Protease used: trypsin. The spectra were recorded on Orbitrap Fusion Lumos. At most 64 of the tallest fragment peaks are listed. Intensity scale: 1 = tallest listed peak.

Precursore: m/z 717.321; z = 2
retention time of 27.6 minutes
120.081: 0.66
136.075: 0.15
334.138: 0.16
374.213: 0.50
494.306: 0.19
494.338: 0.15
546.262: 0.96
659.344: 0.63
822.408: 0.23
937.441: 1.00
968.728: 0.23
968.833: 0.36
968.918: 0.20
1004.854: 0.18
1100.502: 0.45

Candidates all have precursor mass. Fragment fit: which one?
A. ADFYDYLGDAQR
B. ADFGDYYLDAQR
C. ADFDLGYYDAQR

Option A: ADFYDYLGDAQR. Counting the matched b and y ions gives 7 for A, 3 for B and 3 for C.

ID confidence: 0.99
Ion assignments: y3 (374.213), y5 (546.262), y6 (659.344), y7 (822.408), y8 (937.441), y9 (1100.502), b3 (334.138), immonium F (120.081), immonium Y (136.075)